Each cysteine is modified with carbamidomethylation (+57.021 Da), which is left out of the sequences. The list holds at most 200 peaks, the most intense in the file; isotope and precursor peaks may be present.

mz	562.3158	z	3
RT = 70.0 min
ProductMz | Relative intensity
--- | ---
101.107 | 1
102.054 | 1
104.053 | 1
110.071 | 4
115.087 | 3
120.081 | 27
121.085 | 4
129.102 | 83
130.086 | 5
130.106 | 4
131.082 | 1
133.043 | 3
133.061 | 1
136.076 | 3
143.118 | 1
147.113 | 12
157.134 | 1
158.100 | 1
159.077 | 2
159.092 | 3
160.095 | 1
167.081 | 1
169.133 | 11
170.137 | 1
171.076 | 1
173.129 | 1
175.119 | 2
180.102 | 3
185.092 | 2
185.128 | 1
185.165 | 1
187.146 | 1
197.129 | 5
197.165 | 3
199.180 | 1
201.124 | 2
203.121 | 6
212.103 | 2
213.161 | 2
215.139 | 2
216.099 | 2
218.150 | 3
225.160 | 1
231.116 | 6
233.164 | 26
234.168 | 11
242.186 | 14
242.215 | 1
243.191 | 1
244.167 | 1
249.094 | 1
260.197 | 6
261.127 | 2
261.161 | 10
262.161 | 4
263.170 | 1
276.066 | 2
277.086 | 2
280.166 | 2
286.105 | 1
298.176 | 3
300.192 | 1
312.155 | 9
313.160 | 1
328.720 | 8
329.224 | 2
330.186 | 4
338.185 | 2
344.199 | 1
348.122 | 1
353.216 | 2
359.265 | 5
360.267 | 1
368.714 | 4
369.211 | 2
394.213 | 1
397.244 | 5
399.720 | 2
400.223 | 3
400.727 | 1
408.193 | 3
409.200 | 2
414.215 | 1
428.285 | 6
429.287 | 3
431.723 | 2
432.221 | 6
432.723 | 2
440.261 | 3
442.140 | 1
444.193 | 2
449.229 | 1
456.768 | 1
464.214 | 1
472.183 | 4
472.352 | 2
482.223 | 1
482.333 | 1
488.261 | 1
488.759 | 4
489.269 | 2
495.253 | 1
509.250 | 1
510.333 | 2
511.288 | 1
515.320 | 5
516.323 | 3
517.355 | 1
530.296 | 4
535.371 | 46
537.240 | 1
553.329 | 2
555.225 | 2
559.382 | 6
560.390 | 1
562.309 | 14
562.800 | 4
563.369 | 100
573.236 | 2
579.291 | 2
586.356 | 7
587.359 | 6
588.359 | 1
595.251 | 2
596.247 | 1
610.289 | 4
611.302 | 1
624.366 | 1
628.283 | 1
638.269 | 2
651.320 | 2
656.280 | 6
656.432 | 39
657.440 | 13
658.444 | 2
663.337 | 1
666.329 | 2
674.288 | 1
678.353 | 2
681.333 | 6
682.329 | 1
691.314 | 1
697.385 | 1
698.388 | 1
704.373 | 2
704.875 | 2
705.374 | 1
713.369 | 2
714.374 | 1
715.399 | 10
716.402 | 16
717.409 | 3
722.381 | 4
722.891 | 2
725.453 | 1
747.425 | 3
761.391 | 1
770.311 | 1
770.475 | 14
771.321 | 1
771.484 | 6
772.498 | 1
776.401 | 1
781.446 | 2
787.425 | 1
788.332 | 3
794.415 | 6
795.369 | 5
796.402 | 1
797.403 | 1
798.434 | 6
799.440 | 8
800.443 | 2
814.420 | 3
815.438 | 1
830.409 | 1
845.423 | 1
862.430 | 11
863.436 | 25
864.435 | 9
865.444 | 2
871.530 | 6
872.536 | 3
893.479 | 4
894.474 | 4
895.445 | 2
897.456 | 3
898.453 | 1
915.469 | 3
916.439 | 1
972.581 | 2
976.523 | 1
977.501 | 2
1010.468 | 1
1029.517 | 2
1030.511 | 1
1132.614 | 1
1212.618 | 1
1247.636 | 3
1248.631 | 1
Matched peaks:
  147.113 y1
  260.197 y2
  359.265 y3
  472.352 y4
  559.382 y5
  656.432 y6
  328.720 y6^2+
  770.475 y7
  871.530 y8
  972.581 y9
  1132.614 y10
  1247.636 y11
  722.381 y13^2+
  242.186 b2
  553.329 b5
  713.369 b6
  814.420 b7
  915.469 b8
  1029.517 b9
  129.102 y1-H2O
  130.086 y1-NH3
  225.160 b2-NH3
  796.402 b7-H2O
  897.456 b8-H2O
  449.229 b8-H2O^2+
  704.373 b13-H2O^2+
  761.391 b14-NH3^2+
  280.166 internal PSI-H2O
  298.176 internal PSI
  300.192 internal SIV
  312.155 internal PVD
  397.244 internal PSIV
  472.183 internal PVDC
  510.333 internal PSIVL
  573.236 internal PVDCT
  101.107 imm K
  133.043 imm C(cam)
  130.106 y1-H2O 13C
  243.191 b2 13C
  313.160 internal PVD 13C
  329.224 y6^2+ 13C
  360.267 y3 13C
  560.390 y5 13C
  657.440 y6 13C
  658.444 y6 13C2
  704.875 b13-H2O^2+ 13C
  705.374 b13-H2O^2+ 13C2
  714.374 b6 13C
  771.484 y7 13C
  797.403 b7-H2O 13C
  872.536 y8 13C
  898.453 b8-H2O 13C
  1248.631 y11 13C
Peptide: LKPVDCTTNPSIVLK
Probability: 99%
Lower-ranked matches: none found
Modifications: only the fixed ones; Theoretical neutral mass: 1683.9229 Da; Precursor error: +1.6 ppm; Cleavages seen: 12 of 14; Neutral mass: 1683.926 Da
Looks chimeric with: FLM(+15.99)EASPLAK (2+), giving y2 218.150, b2 261.161, b3 408.193, y4 428.285, y5 515.320, b4 537.240, y6 586.356, y7 715.399, y8 862.430

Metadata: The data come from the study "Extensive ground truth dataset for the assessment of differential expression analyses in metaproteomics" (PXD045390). enzyme=trypsin. Spectra were acquired by HCD fragmentation; the instrument was Orbitrap Exploris 480.